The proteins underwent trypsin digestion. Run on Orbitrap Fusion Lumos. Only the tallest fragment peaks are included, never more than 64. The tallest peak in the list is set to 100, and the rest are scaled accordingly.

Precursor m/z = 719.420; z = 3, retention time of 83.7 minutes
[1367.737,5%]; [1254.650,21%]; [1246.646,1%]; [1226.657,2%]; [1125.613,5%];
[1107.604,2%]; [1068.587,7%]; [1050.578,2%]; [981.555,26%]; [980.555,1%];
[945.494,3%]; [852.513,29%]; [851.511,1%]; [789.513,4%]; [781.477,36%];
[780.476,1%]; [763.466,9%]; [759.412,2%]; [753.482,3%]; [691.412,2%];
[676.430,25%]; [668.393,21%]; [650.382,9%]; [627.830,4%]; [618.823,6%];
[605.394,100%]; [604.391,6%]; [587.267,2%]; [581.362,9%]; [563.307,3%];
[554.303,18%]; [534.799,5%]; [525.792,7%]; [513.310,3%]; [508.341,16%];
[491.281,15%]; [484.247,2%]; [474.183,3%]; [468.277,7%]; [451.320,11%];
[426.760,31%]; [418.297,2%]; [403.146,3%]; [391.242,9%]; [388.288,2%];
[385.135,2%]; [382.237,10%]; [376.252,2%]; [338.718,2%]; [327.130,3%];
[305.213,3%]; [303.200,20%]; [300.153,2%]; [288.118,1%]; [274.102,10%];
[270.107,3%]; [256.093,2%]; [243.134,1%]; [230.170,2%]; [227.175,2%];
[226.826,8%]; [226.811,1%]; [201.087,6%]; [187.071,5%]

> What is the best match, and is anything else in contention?
[+304.2071]-YLSIAESGELLAPGK[+304.2071] (99%)

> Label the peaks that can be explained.
451.320	y1
508.341	y2
605.394	y3
303.200	y3^2+
676.430	y4
338.718	y4^2+
789.513	y5
468.277	b1
581.362	b2
668.393	b3
781.477	b4
852.513	b5
981.555	b6
1068.587	b7
1125.613	b8
1254.650	b9
1367.737	b10
650.382	b3-H2O
763.466	b4-H2O
1050.578	b7-H2O
1107.604	b8-H2O
753.482	a4
1226.657	a9
187.071	int. GE
201.087	int. AE
227.175	int. LL
243.134	int. EL
256.093	int. ESG-H2O
270.107	int. AES-H2O
274.102	int. ESG
288.118	int. AES
300.153	int. GEL
403.146	int. ESGE
305.213	intact tag